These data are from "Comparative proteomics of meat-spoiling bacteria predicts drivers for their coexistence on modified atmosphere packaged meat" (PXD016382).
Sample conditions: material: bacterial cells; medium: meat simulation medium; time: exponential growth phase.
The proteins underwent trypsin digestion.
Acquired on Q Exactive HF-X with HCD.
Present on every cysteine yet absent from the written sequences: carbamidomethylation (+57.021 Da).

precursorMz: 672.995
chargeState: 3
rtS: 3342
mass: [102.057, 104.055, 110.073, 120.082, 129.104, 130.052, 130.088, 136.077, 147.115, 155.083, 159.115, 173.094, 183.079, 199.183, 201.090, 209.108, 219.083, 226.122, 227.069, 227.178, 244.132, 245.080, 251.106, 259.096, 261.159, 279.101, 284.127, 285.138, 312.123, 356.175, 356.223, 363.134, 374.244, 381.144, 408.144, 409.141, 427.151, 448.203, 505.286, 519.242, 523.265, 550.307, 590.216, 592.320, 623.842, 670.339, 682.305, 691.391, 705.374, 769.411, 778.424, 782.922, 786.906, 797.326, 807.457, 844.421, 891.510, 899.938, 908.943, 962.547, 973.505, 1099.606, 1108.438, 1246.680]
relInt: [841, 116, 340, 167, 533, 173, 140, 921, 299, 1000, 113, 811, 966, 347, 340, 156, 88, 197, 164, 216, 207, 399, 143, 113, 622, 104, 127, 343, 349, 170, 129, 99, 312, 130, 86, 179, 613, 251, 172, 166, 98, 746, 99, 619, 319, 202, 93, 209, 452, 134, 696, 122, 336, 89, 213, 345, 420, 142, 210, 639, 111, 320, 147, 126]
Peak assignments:
- y1 +K, 147.115
- y2 +N, 261.159
- y3 +L, 374.244
- y4 +M, 505.286
- y5 +S, 592.320
- y6 +V, 691.391
- y7 +S, 778.424
- y8 +L, 891.510
- y9 +A, 962.547
- y10 +H, 1099.606
- y10^2+, 550.307
- y11 +F, 1246.680
- y11^2+, 623.842
- y12^2+ +Y, 705.374
- y13^2+ +Y, 786.906
- y14^2+ +D, 844.421
- y15^2+ +E, 908.943
- b2 +EA, 201.090
- y1-H2O, 129.104
- y1-NH3, 130.088
- y2-NH3, 244.132
- y15-H2O^2+, 899.938
- b2-H2O, 183.079
- b3-H2O, 312.123
- b4-H2O, 427.151
- b5-H2O, 590.216
- a1, 102.057
- a2, 173.094
- internal SM, 219.083
- internal ED-H2O, 227.069
- internal ED, 245.080
- internal DY-CO, 251.106
- internal DY, 279.101
- internal FH, 285.138
- internal FHA, 356.175
- internal EDY, 408.144
- internal YFH, 448.203
- internal YFHA, 519.242
- immonium M, 104.055
- immonium H, 110.073
- immonium F, 120.082
- immonium Y, 136.077
Rank 1: EAEDYYFHALSVSMLNK
How sure: confident
Share of listed intensity explained: 79%; Backbone bonds with an ion: 15 of 16; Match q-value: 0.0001; Source protein: Helix-turn-helix transcriptional regulator (RAK27_03760, A0AAW9JW89); Protein's organism: Carnobacterium maltaromaticum; Neutral mass: 2015.963 Da
Further peaks fit a co-eluting peptide: EELGFVFGGAYR, 2+, precursor 672.84. Ions: b2 259.096, y5 523.265, y6 670.339, y7 769.411, y9 973.505